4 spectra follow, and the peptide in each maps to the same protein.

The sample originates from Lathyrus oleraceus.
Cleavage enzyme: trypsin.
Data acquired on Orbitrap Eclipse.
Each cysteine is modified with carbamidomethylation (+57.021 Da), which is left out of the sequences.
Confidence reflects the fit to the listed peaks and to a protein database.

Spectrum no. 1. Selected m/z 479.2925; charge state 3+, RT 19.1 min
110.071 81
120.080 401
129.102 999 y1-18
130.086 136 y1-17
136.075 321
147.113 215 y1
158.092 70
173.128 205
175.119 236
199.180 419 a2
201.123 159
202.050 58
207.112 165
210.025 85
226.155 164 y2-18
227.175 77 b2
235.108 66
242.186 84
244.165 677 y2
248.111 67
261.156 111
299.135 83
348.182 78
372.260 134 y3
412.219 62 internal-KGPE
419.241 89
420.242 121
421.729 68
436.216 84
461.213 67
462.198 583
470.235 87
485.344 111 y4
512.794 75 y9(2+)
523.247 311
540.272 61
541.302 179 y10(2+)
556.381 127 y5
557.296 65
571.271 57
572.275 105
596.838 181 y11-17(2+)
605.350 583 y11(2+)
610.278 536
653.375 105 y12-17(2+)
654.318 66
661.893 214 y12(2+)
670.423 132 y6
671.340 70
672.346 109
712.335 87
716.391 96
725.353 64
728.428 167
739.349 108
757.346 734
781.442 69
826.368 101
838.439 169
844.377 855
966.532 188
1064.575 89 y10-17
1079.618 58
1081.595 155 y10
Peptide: IIKGPEQNALKPK
Confidence in the match: 0.99
Also possible: n/a

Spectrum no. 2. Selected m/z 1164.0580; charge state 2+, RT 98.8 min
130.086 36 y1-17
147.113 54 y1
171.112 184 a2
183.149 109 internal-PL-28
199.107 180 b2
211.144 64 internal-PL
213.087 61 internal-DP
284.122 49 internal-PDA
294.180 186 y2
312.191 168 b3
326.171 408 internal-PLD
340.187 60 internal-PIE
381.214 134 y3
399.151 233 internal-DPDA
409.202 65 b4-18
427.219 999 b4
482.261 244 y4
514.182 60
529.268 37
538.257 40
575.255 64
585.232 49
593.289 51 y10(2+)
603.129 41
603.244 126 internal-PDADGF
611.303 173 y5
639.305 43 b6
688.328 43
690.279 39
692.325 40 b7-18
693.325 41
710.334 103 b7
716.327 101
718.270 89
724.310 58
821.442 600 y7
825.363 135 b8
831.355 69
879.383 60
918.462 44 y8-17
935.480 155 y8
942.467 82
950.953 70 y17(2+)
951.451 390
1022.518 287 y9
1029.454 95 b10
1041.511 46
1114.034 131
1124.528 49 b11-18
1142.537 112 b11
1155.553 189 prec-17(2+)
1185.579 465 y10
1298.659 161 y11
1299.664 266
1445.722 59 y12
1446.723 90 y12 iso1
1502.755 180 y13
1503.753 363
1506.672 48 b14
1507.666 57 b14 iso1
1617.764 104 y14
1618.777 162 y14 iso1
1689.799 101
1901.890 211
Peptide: TPLDPDADGFIYSNPIETSFK
Confidence in the match: 0.99
Also possible: n/a

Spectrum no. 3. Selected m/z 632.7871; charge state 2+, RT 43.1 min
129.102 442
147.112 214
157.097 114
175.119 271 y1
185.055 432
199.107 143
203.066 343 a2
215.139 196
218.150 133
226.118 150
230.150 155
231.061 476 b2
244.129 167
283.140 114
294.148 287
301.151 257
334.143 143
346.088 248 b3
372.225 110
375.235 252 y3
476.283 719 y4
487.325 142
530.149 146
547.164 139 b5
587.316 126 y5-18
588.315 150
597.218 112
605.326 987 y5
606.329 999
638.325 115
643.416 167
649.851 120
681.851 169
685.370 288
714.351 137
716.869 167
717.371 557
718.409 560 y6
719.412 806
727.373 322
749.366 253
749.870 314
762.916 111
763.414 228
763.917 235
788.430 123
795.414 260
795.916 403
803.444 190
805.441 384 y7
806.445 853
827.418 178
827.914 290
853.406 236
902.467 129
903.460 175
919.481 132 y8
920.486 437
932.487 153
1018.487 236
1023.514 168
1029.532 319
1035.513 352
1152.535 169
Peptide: DDDNSLETSLR
Confidence in the match: 0.99
Also possible: n/a

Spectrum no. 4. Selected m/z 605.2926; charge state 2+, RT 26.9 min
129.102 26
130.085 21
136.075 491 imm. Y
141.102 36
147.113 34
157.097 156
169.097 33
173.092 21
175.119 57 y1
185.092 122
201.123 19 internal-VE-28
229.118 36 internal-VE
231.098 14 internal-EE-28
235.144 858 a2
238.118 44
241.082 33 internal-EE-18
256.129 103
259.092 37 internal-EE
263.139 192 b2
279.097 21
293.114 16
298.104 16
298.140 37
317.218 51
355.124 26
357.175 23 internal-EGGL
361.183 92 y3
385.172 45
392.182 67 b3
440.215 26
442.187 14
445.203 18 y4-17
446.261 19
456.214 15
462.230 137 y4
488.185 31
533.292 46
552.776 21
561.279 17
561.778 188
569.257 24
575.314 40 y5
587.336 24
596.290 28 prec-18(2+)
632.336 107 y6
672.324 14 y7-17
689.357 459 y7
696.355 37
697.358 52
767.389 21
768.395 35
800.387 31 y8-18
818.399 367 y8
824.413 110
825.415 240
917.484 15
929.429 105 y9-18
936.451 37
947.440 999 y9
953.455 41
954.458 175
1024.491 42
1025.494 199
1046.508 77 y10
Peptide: YVEEGGLTGER
Confidence in the match: 0.99
Also possible: n/a
Looks chimeric with: SPAEGAYSEGLK (2+), giving 147.113 [y1], 185.092 [b2], 256.129 [b3], 317.218 [y3], 385.172 [b4], 446.261 [y4], 533.292 [y5], 696.355 [y6], 767.389 [y7], 824.413 [y8], 953.455 [y9], 1024.491 [y10]

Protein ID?
SAP domain-containing protein (KIW84_063823, A0A9D4WAX2, Pisum sativum).

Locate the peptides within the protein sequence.
DDDNSLETSLR (47-57), YVEEGGLTGER (422-432), TPLDPDADGFIYSNPIETSFK (442-462), IIKGPEQNALKPK (507-519).

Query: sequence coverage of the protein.
The covered part amounts to 56 of 885 residues (6%).